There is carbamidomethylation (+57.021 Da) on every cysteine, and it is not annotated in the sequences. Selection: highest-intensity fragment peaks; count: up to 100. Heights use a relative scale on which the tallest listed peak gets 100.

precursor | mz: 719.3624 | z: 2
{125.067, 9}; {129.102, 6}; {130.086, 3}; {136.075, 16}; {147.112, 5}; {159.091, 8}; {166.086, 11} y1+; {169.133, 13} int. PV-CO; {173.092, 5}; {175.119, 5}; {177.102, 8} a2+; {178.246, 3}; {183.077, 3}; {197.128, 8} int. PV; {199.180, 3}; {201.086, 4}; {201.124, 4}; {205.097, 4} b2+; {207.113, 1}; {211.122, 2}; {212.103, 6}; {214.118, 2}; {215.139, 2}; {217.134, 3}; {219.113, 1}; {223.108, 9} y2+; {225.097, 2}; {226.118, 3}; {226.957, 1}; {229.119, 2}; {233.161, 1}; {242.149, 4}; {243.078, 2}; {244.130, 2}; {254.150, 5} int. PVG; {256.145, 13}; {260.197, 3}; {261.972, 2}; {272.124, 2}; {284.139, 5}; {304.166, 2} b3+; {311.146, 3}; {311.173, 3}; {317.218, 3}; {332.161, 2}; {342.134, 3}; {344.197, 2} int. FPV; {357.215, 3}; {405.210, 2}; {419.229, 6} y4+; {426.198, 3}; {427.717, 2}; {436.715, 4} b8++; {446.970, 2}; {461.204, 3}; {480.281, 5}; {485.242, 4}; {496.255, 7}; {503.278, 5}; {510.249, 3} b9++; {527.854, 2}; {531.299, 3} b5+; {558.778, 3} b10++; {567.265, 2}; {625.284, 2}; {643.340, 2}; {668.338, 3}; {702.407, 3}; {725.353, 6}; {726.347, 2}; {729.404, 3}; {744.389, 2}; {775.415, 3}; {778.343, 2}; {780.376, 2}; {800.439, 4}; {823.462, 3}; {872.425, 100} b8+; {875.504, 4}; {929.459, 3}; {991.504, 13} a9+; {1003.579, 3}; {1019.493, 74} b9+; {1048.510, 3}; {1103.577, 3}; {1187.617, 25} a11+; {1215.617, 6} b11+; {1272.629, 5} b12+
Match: FGVARPEDFPVGF, confident, 99%
Precursor error: +1.0 ppm
Backbone bonds with an ion: 8 of 12
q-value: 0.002
Cleavage: one end was not made by the enzyme
Stretches of unproven order: F1-G2, A4-R5, P6-D8

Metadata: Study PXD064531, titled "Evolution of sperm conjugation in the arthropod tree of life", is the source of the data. Experimental condition: organism: Cuerna striata; material: spermatostyles (pooled from several males); extract: SDS-PAGE gel slice, in-gel tryptic digest; fraction: gel slice 3. Enzymatic digestion was performed using trypsin. Data were collected on Orbitrap Fusion Lumos.